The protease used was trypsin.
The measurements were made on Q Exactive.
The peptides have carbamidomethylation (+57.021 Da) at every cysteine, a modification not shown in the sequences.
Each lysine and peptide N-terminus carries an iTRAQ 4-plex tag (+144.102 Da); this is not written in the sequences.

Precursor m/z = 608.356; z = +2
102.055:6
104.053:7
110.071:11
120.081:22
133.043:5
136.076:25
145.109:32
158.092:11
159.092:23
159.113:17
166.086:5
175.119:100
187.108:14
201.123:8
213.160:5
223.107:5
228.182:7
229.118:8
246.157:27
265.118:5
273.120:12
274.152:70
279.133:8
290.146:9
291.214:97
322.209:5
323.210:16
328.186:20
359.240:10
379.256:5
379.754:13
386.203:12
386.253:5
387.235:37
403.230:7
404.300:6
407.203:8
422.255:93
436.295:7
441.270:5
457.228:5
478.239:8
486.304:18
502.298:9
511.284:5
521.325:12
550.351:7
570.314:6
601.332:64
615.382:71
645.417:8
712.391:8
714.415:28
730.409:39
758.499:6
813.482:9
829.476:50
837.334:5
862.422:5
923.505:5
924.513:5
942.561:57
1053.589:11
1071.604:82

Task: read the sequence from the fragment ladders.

Precursor neutral mass is 1214.697 Da (m/z 608.356, charge state 2+).

y series | from C-terminus | start H2O + H+ (19.018):
y1 175.119: +156.101 = R
y2 290.146: +115.027 = D
y3 403.230: +113.084 = L/I
y4 502.298: +99.068 = V
y5 615.382: +113.084 = L/I
y6 730.409: +115.027 = D
y7 829.476: +99.067 = V
y8 942.561: +113.085 = L/I
From the last y ion up to MH+: 273.14 = E with the terminal +144.10

b ladder, starting at 1.007 for a proton, read from the N-terminus:
b1 274.152: +273.145 = E with the terminal +144.10
b2 387.235: +113.083 = L/I
b3 486.304: +99.069 = V
b4 601.332: +115.028 = D
b5 714.415: +113.083 = L/I
b6 813.482: +99.067 = V
From the last b ion up to MH+ less water: 384.21 = a gap, left open

It matches EIVDLVLDR, which is 1214.699 Da by calculation. Caveat: nothing in these steps tells L from I.

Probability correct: 99%
Peaks accounted for:
mz,ion
102.055,immonium E
145.109,cleaved tag
158.092,y1-NH3
175.119,y1
201.123,internal DL-CO
213.160,internal IV
229.118,internal DL
246.157,a1
273.120,y2-NH3
274.152,b1
290.146,y2
328.186,internal IVD
359.240,a2
386.203,y3-NH3
387.235,b2
403.230,y3
441.270,internal IVDL
486.304,b3
502.298,y4
601.332,b4
615.382,y5
714.415,b5
730.409,y6
813.482,b6
829.476,y7
942.561,y8